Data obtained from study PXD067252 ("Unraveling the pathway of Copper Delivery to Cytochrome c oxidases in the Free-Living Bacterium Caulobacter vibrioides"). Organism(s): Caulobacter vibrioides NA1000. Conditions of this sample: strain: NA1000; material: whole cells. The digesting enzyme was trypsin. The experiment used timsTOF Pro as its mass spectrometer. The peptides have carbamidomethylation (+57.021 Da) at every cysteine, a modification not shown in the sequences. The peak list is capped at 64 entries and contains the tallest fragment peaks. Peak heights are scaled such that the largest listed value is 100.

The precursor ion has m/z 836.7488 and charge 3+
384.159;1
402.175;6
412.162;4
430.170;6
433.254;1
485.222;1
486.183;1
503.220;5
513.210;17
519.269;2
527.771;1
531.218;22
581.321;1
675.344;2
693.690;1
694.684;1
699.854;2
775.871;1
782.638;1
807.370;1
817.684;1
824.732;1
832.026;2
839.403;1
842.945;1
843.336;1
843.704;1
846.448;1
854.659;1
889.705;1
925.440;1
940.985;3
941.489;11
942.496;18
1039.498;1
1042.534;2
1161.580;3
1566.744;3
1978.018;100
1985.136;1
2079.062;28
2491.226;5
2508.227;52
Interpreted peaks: 1978.018 [y18], 2508.227 [p], 2079.062 [y19], 531.218 [b5], 942.496 [y9], 513.210 [b5-18], 430.170 [b4], 402.175 [a4], 503.220 [a5], 412.162 [b4-18], 1161.580 [y21^2], 1566.744 [b14], 940.985 [y17^2], 675.344 [y6], 699.854 [y13^2]
Candidate: EGGWTPPTQRPMDLPGLNEVSAR
Chance of being right: 90%
Alternative assignments: none
Formula: C108H170N32O35S
Calculated monoisotopic mass: 2507.2227 Da
Error: +0.7 ppm
Matched intensity: 85%
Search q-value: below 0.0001
Protein's organism: Caulobacter vibrioides
Precursor neutral mass: 2507.225 Da
Order not fixed by the main ion series: E1-G2, G3-W4, P7-R10, P11-L14, P15-L17, N18-R23